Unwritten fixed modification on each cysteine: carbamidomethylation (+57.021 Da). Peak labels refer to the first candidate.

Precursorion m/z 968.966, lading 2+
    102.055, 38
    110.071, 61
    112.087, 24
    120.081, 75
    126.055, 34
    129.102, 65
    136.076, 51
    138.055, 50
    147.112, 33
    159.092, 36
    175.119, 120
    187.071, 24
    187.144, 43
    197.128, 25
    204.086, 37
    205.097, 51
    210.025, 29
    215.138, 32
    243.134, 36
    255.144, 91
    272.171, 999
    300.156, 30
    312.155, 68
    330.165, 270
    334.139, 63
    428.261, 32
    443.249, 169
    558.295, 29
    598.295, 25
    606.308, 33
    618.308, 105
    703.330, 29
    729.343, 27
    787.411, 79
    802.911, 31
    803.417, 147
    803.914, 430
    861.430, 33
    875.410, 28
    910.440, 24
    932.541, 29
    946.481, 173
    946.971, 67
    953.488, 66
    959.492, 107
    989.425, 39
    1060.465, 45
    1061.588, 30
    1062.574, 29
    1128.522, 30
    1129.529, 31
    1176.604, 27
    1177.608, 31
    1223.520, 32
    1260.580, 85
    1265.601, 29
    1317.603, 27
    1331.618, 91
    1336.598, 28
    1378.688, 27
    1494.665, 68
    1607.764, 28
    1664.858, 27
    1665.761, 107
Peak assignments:
272.171,y2
330.165,b3
443.249,b4
175.119,y1
1665.761,b14
1331.618,y11
255.144,y2-NH3
1260.580,y10
312.155,b3-H2O
136.076,imm Y
187.144,TI-CO internal
159.092,imm W
606.308,b5
215.138,TI internal
1607.764,y13
197.128,TI-H2O internal
112.087,imm R-NH3
Best match: [+27.9949]-STILYAGNDKWCLDPR 35%; else another sequence or form 65%

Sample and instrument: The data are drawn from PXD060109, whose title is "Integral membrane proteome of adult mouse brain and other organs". Taxon: Mus musculus. Experimental condition: genotype: wild type; material: forebrain; extract: integral membrane fraction (carbonate-extracted); time: adult. Cleaved with trypsin.